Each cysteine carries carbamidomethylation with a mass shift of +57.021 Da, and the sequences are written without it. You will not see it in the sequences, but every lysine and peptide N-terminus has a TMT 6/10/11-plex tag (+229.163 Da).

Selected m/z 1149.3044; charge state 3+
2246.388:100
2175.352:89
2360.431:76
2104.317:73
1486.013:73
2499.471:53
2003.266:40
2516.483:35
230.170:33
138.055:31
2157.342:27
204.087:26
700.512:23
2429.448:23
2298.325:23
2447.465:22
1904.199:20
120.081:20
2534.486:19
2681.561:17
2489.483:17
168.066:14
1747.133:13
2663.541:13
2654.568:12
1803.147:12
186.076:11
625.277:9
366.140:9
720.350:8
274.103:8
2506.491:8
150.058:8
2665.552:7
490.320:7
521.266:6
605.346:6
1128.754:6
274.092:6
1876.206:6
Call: LKPAFIKPYGTVTAANSSFLTDGASAM
Conf.: 99%
Alternative assignments: nothing close
PTMs: only the fixed ones
Theoretical neutral mass: 3444.8935 Da
Matched intensity: 74%
From protein: Trifunctional enzyme subunit beta, mitochondrial (HADHB, P55084)
Position in protein: 292-318
Stretches of unproven order: L1-K2, P3-I6, P8-G10, L20-A26
Marked peaks: 120.08 imm F, 150.06 y1, 230.17 tag ion, 274.10 int. TDG, 700.51 b2, 1128.75 b6, 1486.01 b7, 1803.15 b10, 1876.21 a11, 1904.20 b11, 2003.27 b12, 2104.32 b13, 2157.34 b14-H2O, 2175.35 b14, 2246.39 b15, 2360.43 b16, 2429.45 b17-H2O, 2447.47 b17, 2506.49 a18, 2516.48 b18-H2O, 2534.49 b18, 2663.54 b19-H2O, 2681.56 b19

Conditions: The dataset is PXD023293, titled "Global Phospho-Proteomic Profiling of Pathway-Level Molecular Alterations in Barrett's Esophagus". The sample was sourced from Homo sapiens. Conditions of this sample: material: esophageal biopsy; multiplexed: Barrett's esophagus, paired adjacent normal and non-Barrett's control biopsies. Proteins were proteolysed with trypsin. Tandem mass spectra were obtained on Q Exactive HF-X. Fragment peaks have been charge-reduced to 1+ wherever their charge could be determined.